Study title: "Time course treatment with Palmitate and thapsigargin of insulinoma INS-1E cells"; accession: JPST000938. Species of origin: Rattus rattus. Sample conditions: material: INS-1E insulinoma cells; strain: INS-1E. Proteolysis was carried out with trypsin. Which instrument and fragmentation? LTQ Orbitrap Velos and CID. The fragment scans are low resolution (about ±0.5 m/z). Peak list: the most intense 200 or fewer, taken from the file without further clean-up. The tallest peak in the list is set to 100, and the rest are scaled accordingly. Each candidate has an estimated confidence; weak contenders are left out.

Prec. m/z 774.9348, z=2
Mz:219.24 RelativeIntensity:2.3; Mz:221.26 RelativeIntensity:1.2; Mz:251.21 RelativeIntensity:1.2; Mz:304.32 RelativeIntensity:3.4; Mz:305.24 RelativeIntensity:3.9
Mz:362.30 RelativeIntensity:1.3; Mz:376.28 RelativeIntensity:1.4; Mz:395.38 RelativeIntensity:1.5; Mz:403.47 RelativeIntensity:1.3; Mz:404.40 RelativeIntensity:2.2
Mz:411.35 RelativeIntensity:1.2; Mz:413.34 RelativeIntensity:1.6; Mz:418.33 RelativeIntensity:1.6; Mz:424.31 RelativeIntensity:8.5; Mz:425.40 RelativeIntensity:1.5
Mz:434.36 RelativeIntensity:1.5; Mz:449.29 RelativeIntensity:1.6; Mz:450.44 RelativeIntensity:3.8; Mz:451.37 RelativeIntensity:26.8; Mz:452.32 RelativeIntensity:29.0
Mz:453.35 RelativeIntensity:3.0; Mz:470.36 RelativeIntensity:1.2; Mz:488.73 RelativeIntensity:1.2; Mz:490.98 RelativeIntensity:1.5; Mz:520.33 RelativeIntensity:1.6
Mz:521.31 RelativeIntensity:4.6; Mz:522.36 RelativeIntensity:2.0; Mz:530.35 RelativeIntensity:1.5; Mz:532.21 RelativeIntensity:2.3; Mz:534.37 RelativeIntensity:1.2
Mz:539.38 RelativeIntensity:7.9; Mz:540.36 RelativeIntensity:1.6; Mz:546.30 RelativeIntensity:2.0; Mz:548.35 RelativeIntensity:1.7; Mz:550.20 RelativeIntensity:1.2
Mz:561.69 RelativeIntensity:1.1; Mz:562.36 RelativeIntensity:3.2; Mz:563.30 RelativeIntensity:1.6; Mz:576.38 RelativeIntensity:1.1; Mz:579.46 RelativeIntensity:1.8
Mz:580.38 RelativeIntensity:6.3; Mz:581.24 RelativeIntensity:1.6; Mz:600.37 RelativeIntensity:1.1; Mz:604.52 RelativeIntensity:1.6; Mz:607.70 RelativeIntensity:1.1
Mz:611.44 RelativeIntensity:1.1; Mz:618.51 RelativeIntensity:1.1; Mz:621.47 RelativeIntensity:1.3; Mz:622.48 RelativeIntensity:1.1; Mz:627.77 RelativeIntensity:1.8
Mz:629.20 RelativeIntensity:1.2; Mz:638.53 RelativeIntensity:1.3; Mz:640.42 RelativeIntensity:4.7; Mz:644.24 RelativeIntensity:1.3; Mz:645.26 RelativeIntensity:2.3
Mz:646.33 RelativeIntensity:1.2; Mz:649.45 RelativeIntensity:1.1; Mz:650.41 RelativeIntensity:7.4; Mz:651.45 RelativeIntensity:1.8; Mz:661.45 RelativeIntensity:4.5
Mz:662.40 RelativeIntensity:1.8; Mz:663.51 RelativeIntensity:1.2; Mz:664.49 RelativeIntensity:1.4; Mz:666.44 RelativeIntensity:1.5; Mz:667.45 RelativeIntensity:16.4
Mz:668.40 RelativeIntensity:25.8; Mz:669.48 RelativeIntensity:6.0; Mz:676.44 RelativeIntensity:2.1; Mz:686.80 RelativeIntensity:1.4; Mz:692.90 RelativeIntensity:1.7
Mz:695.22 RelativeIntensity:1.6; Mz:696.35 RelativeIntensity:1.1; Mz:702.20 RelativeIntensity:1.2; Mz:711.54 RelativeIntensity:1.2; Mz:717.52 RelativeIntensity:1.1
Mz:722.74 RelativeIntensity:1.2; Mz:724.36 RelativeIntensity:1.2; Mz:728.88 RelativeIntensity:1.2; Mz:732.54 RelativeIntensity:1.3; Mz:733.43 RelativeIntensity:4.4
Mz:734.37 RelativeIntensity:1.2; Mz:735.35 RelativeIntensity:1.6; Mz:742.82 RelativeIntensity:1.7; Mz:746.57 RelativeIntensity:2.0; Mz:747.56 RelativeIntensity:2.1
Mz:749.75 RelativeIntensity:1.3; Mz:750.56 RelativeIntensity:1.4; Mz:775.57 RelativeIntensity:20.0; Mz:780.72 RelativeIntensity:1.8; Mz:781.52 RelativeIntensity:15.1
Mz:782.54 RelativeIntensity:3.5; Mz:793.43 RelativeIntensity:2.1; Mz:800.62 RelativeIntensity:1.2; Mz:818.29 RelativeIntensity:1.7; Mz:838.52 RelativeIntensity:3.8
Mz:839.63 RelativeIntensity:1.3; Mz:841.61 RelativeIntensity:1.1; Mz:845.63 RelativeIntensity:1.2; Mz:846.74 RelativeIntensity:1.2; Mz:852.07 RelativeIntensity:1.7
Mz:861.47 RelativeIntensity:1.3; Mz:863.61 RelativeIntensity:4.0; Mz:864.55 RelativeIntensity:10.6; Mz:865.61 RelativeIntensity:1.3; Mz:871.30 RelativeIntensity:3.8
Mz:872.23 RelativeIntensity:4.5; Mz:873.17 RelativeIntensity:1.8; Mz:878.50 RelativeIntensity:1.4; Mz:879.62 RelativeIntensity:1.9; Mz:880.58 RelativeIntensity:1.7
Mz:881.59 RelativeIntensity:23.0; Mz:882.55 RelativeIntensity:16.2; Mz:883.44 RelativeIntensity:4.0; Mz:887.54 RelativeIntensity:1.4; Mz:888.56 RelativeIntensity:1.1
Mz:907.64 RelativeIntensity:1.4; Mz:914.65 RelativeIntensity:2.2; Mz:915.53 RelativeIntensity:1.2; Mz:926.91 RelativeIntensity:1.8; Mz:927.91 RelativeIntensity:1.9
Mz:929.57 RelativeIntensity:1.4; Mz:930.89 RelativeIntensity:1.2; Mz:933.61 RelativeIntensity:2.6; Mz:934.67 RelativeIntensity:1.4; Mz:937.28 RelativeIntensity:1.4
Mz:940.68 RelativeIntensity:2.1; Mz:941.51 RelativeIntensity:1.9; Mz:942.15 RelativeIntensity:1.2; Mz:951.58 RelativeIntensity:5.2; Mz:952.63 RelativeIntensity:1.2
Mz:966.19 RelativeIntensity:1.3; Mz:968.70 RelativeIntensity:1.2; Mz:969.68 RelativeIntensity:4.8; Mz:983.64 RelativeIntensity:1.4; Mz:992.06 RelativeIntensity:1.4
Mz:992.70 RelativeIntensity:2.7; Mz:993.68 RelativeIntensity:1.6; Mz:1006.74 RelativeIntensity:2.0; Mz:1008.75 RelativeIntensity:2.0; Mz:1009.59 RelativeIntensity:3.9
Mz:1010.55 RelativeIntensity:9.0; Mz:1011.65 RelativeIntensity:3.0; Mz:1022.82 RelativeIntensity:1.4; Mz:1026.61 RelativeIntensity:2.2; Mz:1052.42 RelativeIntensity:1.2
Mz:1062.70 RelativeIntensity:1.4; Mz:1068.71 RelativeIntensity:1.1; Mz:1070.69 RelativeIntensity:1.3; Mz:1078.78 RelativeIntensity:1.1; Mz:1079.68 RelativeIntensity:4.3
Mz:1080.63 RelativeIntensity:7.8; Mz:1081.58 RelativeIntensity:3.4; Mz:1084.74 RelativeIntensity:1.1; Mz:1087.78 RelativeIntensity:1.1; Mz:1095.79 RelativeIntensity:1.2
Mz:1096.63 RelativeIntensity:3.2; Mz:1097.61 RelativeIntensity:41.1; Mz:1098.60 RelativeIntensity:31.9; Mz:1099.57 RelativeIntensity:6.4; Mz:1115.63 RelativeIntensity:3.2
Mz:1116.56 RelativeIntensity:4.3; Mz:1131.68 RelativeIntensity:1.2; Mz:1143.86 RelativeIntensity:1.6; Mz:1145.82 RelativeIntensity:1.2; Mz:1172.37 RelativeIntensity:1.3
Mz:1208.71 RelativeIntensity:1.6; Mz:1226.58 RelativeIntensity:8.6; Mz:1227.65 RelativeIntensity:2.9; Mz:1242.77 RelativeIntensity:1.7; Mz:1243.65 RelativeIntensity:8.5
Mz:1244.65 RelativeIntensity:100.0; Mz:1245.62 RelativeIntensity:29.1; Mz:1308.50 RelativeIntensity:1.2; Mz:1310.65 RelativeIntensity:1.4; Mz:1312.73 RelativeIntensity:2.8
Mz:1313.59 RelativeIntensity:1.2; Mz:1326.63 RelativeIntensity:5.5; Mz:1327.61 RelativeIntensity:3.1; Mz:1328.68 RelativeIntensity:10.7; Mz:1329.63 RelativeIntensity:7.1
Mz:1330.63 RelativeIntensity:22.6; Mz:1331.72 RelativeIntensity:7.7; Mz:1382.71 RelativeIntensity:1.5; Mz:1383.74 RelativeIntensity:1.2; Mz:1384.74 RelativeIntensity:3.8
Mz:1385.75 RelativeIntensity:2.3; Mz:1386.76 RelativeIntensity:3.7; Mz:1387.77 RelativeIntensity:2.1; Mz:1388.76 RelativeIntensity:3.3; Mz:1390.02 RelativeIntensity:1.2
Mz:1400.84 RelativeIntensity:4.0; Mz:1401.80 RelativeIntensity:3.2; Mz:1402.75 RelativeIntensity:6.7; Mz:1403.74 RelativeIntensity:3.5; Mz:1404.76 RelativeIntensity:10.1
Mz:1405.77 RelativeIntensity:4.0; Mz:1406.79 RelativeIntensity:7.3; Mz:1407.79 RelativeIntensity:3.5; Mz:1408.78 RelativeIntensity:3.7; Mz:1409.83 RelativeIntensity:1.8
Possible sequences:
#1 (+304.21)-FSELTSEK(+304.21), 99%
Calculated mass: 1547.8656 Da
Explained intensity: 34%
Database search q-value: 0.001
Source protein: T-complex protein 1 subunit epsilon (Cct5, Q68FQ0)
Position in protein: 345-352
Observed mass: 1547.855 Da
Fragment annotation: 424.31 -> a1 | 451.37 -> y1 | 452.32 -> b1 | 453.35 -> b1 13C | 521.31 -> b2-H2O | 522.36 -> b2-H2O 13C | 539.38 -> b2 | 540.36 -> b2 13C | 562.36 -> y2-H2O | 563.30 -> y2-H2O 13C | 580.38 -> y2 | 581.24 -> y2 13C | 640.42 -> a3 | 667.45 -> y3 | 668.40 -> b3 | 669.48 -> b3 13C | 781.52 -> b4 | 782.54 -> b4 13C | 863.61 -> y5-H2O | 864.55 -> b5-H2O or y5-NH3 | 881.59 -> y5 | 882.55 -> b5 | 883.44 -> b5 13C | 951.58 -> b6-H2O | 952.63 -> b6-H2O 13C | 969.68 -> b6 | 992.70 -> y6-H2O | 993.68 -> y6-H2O 13C | 1010.55 -> y6 | 1011.65 -> y6 13C | 1079.68 -> y7-H2O | 1097.61 -> y7